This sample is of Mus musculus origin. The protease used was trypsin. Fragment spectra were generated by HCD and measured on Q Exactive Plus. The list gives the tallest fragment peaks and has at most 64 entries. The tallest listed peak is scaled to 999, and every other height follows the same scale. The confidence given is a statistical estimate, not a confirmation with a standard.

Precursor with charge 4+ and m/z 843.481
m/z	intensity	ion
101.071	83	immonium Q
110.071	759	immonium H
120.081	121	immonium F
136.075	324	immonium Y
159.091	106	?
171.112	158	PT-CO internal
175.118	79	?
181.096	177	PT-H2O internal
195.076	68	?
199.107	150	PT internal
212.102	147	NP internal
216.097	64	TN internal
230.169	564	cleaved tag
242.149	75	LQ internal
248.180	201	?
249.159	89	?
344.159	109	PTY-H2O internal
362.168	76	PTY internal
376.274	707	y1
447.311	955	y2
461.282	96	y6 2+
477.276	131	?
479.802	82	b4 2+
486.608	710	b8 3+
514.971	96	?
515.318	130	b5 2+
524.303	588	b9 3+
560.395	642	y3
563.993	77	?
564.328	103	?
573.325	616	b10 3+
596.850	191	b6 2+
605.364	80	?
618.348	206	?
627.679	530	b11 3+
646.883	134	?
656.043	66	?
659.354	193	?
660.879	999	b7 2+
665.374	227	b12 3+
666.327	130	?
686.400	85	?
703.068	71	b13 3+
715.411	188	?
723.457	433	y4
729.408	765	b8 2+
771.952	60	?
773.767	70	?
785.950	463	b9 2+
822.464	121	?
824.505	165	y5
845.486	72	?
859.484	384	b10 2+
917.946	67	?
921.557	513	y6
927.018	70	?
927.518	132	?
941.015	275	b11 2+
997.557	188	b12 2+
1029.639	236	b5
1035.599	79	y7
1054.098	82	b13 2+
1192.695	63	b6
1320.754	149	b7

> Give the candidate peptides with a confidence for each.
[+229.1629]-EK[+229.1629]LEAYQHLFYLLQTNPTYLAK[+229.1629]
Certainty: 99%
Next best: n/a

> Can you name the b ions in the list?
b4, b5, b6, b7, b8, b9, b10, b11, b12 and b13.

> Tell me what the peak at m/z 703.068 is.
m/z 703.068 is assigned as b13 3+, that is, the first 13 residues (EKLEAYQHLFYLL), charge 3+.

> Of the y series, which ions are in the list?
y1, y2, y3, y4, y5, y6 and y7.

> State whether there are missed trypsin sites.
Missed sites: 1, after K2.